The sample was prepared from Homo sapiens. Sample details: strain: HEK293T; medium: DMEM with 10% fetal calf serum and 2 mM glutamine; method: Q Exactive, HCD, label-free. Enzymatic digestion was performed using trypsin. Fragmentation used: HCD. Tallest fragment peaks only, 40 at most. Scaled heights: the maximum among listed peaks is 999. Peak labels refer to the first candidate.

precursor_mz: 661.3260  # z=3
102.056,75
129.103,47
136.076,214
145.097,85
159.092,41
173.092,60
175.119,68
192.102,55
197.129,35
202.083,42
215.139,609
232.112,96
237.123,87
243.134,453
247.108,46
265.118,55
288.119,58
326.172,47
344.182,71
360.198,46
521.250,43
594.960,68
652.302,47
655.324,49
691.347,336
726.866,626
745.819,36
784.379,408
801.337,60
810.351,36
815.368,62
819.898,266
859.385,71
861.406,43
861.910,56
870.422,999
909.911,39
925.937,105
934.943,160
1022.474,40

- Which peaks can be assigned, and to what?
  y1 +R 175.119
y3 +NA 360.198
y5 +YE 652.302
y6 +Y 815.368
y11 2+ 691.347
y12 2+ +A 726.866
y13 2+ +D 784.379
y14 2+ +A 819.898
y15 2+ +T 870.422
y16 2+ +E 934.943
b2 +LE 243.134
b3 +T 344.182
y15-NH3 2+ 861.910
y16-H2O 2+ 925.937
b3-H2O 326.172
a2 215.139
parent-H2O 3+ 655.324
TA-CO internal 145.097
TA internal 173.092
TAD internal 288.119
imm(E) 102.056
imm(Y) 136.076

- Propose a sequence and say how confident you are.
  LETADAPARLEYYENAR
Estimated probability: 99%

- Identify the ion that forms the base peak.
  m/z 870.422 is due to y15 2+, that is, the last 15 residues (TADAPARLEYYENAR), charge 2+.

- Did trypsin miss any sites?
  n = 1; after R9.

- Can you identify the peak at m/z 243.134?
  It is b2 at m/z 243.134: the first 2 residues (LE), charge 1+.

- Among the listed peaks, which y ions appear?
  y1, y3, y5, y6, y11, y12, y13, y14, y15 and y16.